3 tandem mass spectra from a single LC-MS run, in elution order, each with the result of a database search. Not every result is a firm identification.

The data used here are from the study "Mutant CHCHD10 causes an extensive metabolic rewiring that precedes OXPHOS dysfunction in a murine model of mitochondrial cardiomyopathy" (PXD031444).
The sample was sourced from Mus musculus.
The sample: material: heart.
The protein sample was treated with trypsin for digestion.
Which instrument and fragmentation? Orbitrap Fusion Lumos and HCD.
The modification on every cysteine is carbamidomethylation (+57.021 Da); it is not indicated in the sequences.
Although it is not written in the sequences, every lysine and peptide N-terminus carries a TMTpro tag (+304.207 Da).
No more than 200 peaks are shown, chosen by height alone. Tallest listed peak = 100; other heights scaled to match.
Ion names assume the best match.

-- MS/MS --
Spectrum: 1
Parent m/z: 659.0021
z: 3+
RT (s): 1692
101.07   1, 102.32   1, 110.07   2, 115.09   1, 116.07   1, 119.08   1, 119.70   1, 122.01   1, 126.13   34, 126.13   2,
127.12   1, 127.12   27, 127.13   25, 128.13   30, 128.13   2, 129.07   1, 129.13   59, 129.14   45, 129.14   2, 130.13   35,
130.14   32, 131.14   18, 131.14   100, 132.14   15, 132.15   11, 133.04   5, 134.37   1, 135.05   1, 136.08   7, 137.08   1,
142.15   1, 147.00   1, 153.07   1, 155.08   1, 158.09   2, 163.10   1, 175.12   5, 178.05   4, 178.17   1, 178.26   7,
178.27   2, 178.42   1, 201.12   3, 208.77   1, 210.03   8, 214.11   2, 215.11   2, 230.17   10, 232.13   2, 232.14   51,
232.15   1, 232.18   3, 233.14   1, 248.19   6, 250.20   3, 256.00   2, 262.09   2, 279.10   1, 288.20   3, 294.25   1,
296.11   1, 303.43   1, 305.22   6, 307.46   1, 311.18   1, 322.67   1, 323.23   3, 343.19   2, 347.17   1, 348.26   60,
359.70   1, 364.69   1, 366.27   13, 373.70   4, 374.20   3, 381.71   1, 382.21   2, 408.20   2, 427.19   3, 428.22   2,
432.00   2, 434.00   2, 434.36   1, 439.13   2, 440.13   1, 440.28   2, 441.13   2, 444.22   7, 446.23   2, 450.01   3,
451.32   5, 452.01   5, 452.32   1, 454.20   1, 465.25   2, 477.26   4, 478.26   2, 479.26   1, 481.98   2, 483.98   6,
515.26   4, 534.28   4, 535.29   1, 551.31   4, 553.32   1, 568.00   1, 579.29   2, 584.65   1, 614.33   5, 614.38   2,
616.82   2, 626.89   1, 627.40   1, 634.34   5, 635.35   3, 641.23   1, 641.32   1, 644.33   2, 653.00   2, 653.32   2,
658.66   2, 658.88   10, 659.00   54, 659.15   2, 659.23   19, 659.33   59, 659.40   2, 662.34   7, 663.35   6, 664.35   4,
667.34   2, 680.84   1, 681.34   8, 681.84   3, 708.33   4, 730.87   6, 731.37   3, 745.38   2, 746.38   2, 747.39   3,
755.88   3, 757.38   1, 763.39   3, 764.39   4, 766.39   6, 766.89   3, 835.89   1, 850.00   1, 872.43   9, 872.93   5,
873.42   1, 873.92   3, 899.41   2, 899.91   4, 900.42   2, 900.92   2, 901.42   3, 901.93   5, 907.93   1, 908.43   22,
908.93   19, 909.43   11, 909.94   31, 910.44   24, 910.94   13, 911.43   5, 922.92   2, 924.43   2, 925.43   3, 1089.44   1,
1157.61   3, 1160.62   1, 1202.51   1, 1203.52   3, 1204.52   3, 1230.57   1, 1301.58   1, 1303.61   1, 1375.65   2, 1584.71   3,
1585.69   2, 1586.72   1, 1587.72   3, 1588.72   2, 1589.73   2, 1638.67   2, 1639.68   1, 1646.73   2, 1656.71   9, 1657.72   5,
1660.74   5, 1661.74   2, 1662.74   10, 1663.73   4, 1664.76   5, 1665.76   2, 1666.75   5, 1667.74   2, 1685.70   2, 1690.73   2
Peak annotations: none
Top hit: no confident match

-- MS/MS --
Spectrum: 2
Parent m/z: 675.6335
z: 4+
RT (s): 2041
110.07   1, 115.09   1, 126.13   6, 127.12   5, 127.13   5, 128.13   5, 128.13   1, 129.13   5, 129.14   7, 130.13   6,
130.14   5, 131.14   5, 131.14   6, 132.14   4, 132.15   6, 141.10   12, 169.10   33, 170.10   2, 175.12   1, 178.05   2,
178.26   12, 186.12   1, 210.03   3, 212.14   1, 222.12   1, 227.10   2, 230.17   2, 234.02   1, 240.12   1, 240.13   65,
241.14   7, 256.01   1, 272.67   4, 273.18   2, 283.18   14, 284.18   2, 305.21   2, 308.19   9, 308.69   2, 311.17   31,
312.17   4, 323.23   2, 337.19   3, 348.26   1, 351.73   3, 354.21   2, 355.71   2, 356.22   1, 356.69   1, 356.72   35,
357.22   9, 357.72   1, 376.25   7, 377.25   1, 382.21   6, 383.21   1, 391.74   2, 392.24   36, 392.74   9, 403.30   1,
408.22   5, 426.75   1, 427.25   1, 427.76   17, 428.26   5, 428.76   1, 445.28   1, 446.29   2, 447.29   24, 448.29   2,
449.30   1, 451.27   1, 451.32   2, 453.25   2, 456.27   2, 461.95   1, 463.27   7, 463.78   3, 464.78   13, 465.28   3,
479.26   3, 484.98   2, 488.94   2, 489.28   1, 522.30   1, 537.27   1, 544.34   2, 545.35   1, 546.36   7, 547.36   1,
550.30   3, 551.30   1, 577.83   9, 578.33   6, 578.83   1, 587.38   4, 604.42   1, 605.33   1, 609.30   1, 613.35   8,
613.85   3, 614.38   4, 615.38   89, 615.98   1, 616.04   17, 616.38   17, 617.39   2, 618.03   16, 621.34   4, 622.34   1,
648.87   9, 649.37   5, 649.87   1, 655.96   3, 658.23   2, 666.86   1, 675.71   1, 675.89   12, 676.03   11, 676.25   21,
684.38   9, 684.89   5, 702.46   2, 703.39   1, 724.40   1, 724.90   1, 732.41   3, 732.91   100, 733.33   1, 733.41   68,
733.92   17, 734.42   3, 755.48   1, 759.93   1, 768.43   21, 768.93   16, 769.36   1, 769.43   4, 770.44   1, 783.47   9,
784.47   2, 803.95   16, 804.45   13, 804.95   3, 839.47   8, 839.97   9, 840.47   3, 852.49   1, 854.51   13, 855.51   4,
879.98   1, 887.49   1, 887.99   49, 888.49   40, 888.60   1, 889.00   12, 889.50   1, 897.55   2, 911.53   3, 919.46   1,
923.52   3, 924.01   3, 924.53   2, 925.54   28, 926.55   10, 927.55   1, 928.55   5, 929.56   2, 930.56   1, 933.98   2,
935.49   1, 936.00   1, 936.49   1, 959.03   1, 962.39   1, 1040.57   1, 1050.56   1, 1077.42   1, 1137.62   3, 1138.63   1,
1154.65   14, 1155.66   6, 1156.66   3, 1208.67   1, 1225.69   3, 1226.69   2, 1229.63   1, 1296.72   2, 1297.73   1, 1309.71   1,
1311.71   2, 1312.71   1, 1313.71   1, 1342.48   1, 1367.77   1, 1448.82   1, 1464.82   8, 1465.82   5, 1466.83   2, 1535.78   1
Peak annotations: none
Top hit: unidentified

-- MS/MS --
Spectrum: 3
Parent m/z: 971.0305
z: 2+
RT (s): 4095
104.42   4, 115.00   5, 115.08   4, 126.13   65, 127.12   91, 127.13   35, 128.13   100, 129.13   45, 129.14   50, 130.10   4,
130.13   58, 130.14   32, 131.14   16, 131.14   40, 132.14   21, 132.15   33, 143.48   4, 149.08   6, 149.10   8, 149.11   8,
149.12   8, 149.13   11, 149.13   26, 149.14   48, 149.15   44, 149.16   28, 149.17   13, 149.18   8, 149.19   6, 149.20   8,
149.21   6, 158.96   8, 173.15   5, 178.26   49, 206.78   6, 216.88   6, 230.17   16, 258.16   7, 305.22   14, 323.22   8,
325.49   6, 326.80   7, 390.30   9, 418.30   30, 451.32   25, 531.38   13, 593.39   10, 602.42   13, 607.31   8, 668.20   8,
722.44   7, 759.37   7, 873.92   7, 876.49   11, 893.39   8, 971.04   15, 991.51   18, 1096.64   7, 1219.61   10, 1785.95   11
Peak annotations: none
Top hit: not identified